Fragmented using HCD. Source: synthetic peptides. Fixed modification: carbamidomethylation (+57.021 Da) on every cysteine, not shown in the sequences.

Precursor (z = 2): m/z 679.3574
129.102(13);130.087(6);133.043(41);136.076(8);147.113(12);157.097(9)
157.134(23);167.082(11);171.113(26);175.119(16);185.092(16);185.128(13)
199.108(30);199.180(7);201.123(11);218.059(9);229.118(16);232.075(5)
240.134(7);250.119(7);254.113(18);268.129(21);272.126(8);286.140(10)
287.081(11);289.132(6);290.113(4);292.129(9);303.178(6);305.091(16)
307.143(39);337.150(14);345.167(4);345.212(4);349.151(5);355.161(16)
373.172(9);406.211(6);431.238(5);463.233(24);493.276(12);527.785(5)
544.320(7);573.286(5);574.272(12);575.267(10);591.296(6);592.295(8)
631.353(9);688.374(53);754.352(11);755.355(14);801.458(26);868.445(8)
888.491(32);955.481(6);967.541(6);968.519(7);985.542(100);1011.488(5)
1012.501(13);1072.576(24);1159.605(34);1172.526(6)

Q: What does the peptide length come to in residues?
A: The peptide is 13 residues long.

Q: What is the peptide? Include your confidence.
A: TPSSPSLGSLQQR
P(correct): 0.99
Not ruled out: none in contention

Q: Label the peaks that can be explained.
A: 175.119: y1, 303.178: y2, 431.238: y3, 544.320: y4, 631.353: y5, 688.374: y6, 801.458: y7, 888.491: y8, 985.542: y9, 493.276: y9^2+, 1072.576: y10, 1159.605: y11, 199.108: b2, 286.140: b3, 373.172: b4, 967.541: y9-H2O, 968.519: y9-NH3, 527.785: y10-H2O^2+, 268.129: b3-H2O, 355.161: b4-H2O, 171.113: a2, 157.097: internal PS-CO, 167.082: internal PS-H2O, 185.092: internal PS, 201.123: internal SL, 254.113: internal PSS-H2O, 272.126: internal PSS

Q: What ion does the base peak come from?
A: For m/z 985.542, the assignment is y9: the last 9 residues (PSLGSLQQR), charge 1+.

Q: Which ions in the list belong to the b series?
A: b2, b3 and b4.

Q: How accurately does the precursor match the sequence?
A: The calculated m/z is 679.3571, so the error is +0.4 ppm.

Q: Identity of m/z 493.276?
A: The peak at m/z 493.276 is y9^2+: the last 9 residues (PSLGSLQQR), charge 2+.